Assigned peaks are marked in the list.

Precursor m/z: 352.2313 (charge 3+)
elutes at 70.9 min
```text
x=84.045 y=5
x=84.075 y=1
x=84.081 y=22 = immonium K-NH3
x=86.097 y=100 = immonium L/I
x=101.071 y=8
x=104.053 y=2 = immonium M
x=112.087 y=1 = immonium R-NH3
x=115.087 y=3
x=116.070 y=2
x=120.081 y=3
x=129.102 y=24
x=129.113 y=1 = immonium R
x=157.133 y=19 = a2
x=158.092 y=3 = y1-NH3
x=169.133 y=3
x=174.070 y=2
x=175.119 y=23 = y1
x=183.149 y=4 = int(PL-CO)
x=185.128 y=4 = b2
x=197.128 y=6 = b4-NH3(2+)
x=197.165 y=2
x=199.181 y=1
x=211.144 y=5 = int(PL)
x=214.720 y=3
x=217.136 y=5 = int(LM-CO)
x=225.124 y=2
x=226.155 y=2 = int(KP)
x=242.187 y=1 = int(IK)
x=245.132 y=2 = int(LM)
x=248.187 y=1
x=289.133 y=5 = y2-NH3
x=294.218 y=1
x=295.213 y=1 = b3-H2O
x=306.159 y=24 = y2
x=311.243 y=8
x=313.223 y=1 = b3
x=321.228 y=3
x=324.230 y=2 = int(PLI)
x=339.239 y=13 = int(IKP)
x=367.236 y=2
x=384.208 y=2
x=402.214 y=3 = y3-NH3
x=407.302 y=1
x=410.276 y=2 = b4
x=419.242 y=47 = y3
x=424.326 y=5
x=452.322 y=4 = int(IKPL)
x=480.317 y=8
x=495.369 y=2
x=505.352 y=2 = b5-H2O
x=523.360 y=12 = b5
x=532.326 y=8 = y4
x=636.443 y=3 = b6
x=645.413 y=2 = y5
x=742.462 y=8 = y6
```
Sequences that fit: {"AIKPLILMR": 0.99}
Elemental formula: C49H91N13O10S
Mass error: -1.1 ppm
Matched intensity: 79%
Backbone bonds with an ion: 7 of 8
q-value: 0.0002
Neutral mass: 1053.672 Da
Stretches of unproven order: A1-I2

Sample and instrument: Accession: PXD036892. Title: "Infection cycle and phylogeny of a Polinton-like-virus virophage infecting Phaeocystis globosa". Sample details: method: Q Exactive HF. The proteins were cleaved with trypsin. The method of fragmentation was HCD.